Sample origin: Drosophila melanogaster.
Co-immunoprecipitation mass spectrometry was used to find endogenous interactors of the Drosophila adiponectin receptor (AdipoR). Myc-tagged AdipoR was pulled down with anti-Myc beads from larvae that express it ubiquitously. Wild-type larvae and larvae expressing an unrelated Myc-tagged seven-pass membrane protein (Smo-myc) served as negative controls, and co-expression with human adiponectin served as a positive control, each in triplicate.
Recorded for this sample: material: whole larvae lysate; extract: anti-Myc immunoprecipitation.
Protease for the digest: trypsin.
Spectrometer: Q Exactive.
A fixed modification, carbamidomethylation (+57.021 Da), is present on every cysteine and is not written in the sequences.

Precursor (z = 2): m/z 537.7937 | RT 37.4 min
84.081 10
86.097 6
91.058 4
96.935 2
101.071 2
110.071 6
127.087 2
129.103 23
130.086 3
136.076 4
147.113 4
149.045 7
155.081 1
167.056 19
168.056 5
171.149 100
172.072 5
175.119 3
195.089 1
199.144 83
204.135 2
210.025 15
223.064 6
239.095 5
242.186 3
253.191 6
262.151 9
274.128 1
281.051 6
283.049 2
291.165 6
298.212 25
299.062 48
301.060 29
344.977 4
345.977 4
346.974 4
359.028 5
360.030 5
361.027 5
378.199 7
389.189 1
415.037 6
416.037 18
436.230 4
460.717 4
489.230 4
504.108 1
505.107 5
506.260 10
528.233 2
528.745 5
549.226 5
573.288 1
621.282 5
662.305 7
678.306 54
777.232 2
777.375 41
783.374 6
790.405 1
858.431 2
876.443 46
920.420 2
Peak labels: 84.081 is immonium K-NH3 | 101.071 is immonium Q | 129.103 is y1-H2O | 130.086 is y1-NH3 | 147.113 is y1 | 171.149 is a2 | 199.144 is b2 | 204.135 is y2 | 291.165 is y3 | 298.212 is b3 | 378.199 is y4 | 389.189 is y8 2+ | 489.230 is y5-NH3 | 506.260 is y5 | 621.282 is y6 | 678.306 is y7 | 777.375 is y8 | 858.431 is y9-H2O | 876.443 is y9
Best candidate: VVVVGDQSSGK - 99%
Molecular formula: C45H79N13O17
Calculated monoisotopic mass: 1073.5717 Da
Intensity explained: 59%
Cleavages seen: 9 of 10
Neutral mass: 1073.573 Da